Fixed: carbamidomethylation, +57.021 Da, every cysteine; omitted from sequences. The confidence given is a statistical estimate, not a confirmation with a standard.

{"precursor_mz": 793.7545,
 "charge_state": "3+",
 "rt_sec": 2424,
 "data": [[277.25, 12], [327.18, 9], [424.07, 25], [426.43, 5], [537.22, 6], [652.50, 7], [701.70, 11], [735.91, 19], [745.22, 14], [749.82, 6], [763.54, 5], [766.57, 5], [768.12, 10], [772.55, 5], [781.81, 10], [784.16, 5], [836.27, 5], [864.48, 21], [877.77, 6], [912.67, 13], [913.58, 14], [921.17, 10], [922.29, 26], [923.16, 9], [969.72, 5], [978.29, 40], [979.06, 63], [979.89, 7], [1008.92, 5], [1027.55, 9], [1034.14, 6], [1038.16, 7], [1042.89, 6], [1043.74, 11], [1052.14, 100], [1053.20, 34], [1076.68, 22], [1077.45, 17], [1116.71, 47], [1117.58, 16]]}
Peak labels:
mz,ion
277.25,y2+ +EE
424.07,y3+ +F
537.22,y4+ +L
921.17,y16++
1076.68,y19++ +VVL
327.18,b3+ +NIV
426.43,b4+ +V
652.50,b6+ +LL
735.91,b13++
836.27,b15++ +LS
922.29,b17++ +TA
978.29,b18++ +L
1052.14,b19++ +F
1116.71,b20++ +E
969.72,b18-H2O++
864.48,b8+ or y15++
Potential peptides:
1. NIVVLLPDTGERYLSTALFEE, probability 99%
Monoisotopic mass: 2378.2369 Da
Precursor mass error: +2.0 ppm
Share of listed intensity explained: 55%
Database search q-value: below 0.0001
Neutral mass: 2378.242 Da
Residues the ladder does not order: N1-I2, P7-Y13, L14-S15, T16-A17

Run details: Derived from Eubacterium limosum. Experimental condition: strain: ATCC 8486; genome: CP019962.1; material: cells; treatment: gamma-butyrobetaine as growth substrate; dose: 50 mM; medium: defined anaerobic low salt medium. Proteins were digested with trypsin. The mass spectrometer was Orbitrap Fusion. MS2 resolution: low (0.5 m/z tolerance).